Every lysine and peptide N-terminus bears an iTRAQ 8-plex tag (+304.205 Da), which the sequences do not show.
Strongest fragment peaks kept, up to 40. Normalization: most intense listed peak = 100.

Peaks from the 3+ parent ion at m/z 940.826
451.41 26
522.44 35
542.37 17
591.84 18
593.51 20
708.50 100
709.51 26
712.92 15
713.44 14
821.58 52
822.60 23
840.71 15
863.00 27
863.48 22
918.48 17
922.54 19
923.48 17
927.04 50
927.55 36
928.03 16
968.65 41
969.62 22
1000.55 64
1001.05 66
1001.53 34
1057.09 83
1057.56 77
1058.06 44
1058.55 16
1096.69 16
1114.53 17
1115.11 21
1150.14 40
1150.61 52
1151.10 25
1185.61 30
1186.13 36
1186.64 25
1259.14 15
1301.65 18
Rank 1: LGEHNIDVLEGNEQFIN[Deamidated]AAK
Conf.: 98%
Formula: C110[13C]14H198N32[15N]2O40; Cleavages seen: 9 of 19; Source protein: Trypsin (P00761); Location: 58-77; Observed mass: 2819.456 Da
Peak annotations:
  708.50 y4
  1057.09 b16^2+
  1000.55 b15^2+
  821.58 y5
  927.04 y14^2+ or b14^2+
  968.65 y6 or b6
  1150.14 b18^2+
  522.44 y2
  1185.61 b19^2+
  863.00 b13^2+
  709.51 y4 M+1
  451.41 y1
  822.60 y5 M+1
  593.51 y3
  591.84 b8^2+
  542.37 b7^2+
  1114.53 b17^2+
  1096.69 y7
  712.92 b10^2+

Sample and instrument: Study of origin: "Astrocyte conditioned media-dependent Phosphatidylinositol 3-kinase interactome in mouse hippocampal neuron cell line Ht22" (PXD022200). The analysed material came from Mus musculus. Conditions of this sample: strain: Ht22; material: cells; extract: PI3K p85 immunoprecipitate; mixed channels: astrocyte conditioned media x3, cell-free media x3, blocking-peptide negative control. The proteins had been digested by trypsin. These are CID spectra acquired on Orbitrap Fusion. Fragment masses are of low resolution, good to about 0.5 m/z.